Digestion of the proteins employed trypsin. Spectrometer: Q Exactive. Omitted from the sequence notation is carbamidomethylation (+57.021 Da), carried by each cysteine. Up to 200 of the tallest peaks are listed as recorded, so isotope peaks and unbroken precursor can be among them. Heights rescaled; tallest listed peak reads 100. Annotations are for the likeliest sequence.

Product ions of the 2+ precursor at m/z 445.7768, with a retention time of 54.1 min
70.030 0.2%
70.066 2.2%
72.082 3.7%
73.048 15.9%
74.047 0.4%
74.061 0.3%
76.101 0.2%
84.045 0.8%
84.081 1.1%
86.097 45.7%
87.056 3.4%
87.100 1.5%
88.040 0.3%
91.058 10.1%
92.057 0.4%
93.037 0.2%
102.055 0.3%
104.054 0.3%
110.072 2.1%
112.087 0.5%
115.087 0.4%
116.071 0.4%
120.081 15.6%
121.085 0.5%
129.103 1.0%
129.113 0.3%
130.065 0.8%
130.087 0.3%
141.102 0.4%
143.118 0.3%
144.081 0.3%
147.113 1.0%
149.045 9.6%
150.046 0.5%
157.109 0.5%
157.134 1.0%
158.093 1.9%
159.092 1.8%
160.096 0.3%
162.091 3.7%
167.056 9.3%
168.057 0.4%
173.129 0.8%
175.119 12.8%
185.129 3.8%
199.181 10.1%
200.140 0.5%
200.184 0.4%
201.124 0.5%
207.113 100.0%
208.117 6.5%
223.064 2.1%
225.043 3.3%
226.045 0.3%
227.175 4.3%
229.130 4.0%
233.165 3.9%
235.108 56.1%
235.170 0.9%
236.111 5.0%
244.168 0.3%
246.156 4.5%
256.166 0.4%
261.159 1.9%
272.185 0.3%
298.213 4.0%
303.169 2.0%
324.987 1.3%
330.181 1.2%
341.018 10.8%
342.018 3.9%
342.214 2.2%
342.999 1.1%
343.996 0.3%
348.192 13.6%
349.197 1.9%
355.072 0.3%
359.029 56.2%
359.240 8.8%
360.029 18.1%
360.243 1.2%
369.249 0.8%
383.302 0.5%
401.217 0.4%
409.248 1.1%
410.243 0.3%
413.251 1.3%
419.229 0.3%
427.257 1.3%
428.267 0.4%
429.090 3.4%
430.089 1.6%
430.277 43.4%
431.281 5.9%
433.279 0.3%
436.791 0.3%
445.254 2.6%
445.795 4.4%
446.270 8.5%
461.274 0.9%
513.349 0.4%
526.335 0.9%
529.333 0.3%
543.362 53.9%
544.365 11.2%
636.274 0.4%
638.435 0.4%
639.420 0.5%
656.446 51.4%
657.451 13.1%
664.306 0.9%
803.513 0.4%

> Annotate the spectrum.
175.119 y1 +R | 246.156 y2 +A | 359.240 y3 +L | 430.277 y4 +A | 543.362 y5 +L | 272.185 y5++ | 656.446 y6 +L | 803.513 y7 +F | 235.108 b2 +SF | 348.192 b3 +L | 461.274 b4 +L | 157.109 y1-H2O | 158.093 y1-NH3 | 229.130 y2-NH3 | 342.214 y3-NH3 | 413.251 y4-NH3 | 526.335 y5-NH3 | 639.420 y6-NH3 | 330.181 b3-H2O | 207.113 a2 | 433.279 a4 | 157.134 int LA-CO | 185.129 int LA | 199.181 int LL-CO | 227.175 int LL | 233.165 int FL-CO | 256.166 int ALA | 261.159 int FL | 298.213 int LLA | 369.249 int LALA | 86.097 imm L/I | 112.087 imm R-NH3 | 120.081 imm F | 129.113 imm R | 87.100 imm L/I iso1 | 121.085 imm F iso1 | 200.184 int LL-CO iso1 | 208.117 a2 iso1 | 236.111 b2 iso1 | 349.197 b3 iso1 | 360.243 y3 iso1 | 431.281 y4 iso1 | 544.365 y5 iso1 | 657.451 y6 iso1

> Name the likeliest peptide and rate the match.
SFLLALAR
Assignment confidence: near certain

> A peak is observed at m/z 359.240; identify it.
That's y3 at m/z 359.240, in other words the last 3 residues (LAR), charge 1+.

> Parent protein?
FAD-dependent oxidoreductase (GPY51_22200, A0A6L9JXE9), residues 263 to 270.